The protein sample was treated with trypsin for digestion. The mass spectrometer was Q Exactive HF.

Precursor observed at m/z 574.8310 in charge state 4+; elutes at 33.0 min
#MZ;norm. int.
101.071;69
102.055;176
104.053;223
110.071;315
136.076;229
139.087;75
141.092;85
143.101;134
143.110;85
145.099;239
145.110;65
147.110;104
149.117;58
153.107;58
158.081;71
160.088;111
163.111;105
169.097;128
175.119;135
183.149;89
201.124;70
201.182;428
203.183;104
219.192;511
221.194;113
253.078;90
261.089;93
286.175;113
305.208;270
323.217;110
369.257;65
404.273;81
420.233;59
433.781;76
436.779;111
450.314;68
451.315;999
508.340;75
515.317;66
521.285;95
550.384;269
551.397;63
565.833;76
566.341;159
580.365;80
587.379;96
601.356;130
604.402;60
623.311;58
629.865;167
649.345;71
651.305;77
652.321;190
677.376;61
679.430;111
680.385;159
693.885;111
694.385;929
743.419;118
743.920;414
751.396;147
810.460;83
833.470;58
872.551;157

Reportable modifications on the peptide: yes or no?
Yes, the peptide carries an iTRAQ 8-plex tag on the N-terminus, an iTRAQ 8-plex tag on K1 and an iTRAQ 8-plex tag on K12.

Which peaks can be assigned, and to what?
102.055 [imm(E)] | 104.053 [imm(M)] | 136.076 [imm(Y)] | 369.257 [b(1)++] | 433.781 [b(2)++] | 451.315 [y(1)+] | 515.317 [b(3)++] | 550.384 [y(2)+] | 565.833 [b(4)++] | 601.356 [b(5)++] | 629.865 [b(6)++] | 679.430 [y(3)+] | 694.385 [b(7)++] | 743.920 [b(8)++] | 810.460 [y(4)+]

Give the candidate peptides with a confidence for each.
[+304.2054]-K[+304.2054]EYTAGEVMEVK[+304.2054] (prob. 99%)

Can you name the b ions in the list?
b1, b2, b3, b4, b5, b6, b7 and b8.

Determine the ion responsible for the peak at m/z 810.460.
That peak, m/z 810.460, is y(4)+: the last 4 residues (MEVK), charge 1+.

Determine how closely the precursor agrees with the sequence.
Theoretical m/z = 574.8301, thus error = +1.6 ppm.